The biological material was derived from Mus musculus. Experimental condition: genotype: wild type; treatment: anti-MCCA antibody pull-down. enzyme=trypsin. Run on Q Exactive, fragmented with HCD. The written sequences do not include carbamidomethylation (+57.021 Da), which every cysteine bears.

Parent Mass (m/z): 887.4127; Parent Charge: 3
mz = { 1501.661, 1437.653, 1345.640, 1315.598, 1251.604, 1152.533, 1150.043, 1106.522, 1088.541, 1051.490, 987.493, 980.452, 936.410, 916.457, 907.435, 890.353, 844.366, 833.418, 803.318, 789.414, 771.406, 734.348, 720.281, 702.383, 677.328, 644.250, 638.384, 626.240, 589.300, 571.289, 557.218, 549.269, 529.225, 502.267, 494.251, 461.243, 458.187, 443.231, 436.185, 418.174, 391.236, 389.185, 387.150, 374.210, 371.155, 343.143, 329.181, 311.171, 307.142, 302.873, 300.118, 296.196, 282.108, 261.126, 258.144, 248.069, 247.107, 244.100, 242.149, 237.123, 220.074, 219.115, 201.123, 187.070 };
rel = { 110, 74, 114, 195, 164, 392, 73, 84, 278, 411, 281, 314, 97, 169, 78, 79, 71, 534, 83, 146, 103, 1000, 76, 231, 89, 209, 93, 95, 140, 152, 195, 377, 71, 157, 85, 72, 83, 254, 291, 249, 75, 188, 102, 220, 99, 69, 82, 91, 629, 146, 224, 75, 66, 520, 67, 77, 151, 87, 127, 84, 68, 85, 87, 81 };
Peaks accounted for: y(2) = 307.142, y(3) = 436.185, y(4) = 549.269, y(5) = 677.328, y(6) = 734.348, y(7) = 833.418, y(8) = 980.452, y(9) = 1051.490, y(10) = 1152.533, y(11) = 1315.598, y(13) = 1501.661, y(15)++ = 844.366, y(17)++ = 936.410, b(2) = 261.126, b(3) = 374.210, b(4) = 502.267, b(5) = 589.300, b(6) = 702.383, b(7) = 789.414, y(3)-H2O = 418.174, y(8)-CH4SO = 916.457, y(9)-CH4SO = 987.493, y(10)-CH4SO = 1088.541, y(11)-CH4SO = 1251.604, b(5)-H2O = 571.289, b(6)-CH4SO = 638.384, b(7)-H2O = 771.406, int DA = 187.070, int SI = 201.123, int LQ = 242.149, int PSD-H2O = 282.108, int PSD = 300.118, int LQS-H2O = 311.171, int LQS = 329.181, int PSDA = 371.155, int SPSD = 387.150, int M[Oxidation]LQ = 389.185, int PSDAGE = 557.218
Best hit: LM[Oxidation]LQSISPSDAGEYTAM[Oxidation]VGQLECK
Probability: 99%
Competing matches: -
Explained intensity: 78% | Bond coverage: 18 of 23 | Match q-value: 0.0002 | Source protein: Titin (Ttn, A2ASS6) | Location: 2857-2880 | Species: Mus musculus | Measured neutral mass: 2659.216 Da | Stretches of unproven order: L1-M2, P8-S9, D10-A11, G12-E13, C23-K24